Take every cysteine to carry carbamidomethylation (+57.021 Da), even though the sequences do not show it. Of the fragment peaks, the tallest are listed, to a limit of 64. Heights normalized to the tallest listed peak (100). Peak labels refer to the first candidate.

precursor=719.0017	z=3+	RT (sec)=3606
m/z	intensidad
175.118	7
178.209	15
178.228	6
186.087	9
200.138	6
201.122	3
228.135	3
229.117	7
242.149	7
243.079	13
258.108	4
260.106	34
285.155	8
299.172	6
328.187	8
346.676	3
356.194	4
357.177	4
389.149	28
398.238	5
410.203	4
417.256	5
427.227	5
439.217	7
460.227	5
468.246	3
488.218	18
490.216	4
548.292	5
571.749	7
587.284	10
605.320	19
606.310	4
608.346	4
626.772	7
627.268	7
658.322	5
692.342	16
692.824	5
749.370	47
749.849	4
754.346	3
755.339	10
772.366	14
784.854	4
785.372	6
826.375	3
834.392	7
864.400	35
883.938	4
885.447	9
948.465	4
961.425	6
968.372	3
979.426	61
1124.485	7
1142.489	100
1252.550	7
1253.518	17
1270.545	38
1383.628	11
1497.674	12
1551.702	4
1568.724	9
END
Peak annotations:
* 175.118 = y1 +R
* 417.256 = y2 +K[+114.0429]
* 548.292 = y3 +M
* 605.320 = y4 +G
* 692.342 = y5 +S
* 346.676 = y5^2
* 749.370 = y6 +G
* 864.400 = y7 +D
* 979.426 = y8 +D
* 490.216 = y8^2
* 1142.489 = y9 +Y
* 571.749 = y9^2
* 1270.545 = y10 +Q
* 1383.628 = y11 +L
* 1497.674 = y12 +N
* 1568.724 = y13 +A
* 784.854 = y13^2
* 834.392 = y14^2 +V
* 883.938 = y15^2 +V
* 260.106 = b2 +MQ
* 389.149 = b3 +E
* 488.218 = b4 +V
* 587.284 = b5 +V
* 658.322 = b6 +A
* 772.366 = b7 +N
* 885.447 = b8 +L
* 961.425 = y8-18
* 1124.485 = y9-18
* 1252.550 = y10-18
* 1253.518 = y10-17
* 626.772 = y10-18^2
* 627.268 = y10-17^2
* 1551.702 = y13-17
* 243.079 = b2-17
* 754.346 = b7-18
* 755.339 = b7-17
* 186.087 = internal AN
* 200.138 = internal NL-28
* 201.122 = internal EV-28
* 228.135 = internal NL
* 229.117 = internal EV
* 242.149 = internal LQ
* 258.108 = internal QE
* 285.155 = internal VAN
* 299.172 = internal ANL
* 328.187 = internal EVV
* 356.194 = internal NLQ
* 357.177 = internal QEV
* 398.238 = internal VANL
* 427.227 = internal ANLQ
Peptide call: MQEVVANLQYDDGSGMK[+114.0429]R
Assignment confidence: 99%
Mods: a diglycine remnant of ubiquitin on K17; Molecular formula: C88H143N27O32S2; Calculated monoisotopic mass: 2153.9834 Da; Explained intensity: 90%; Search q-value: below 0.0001; Protein match: DNA damage-binding protein 1 (DDB1, Q16531); Residues: 1105-1122; Observed mass: 2153.983 Da

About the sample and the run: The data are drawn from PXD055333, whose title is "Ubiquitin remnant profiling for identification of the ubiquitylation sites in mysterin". The biological source of the sample is Homo sapiens. Recorded for this sample: strain: HEK293T; material: cells; genotype: mysterin RING finger mutant (H4014N) overexpression; extract: K-ε-GG ubiquitin remnant peptide enrichment. Protein cleavage by trypsin. Peptides were fragmented with HCD and the spectra were recorded on Orbitrap Fusion Lumos.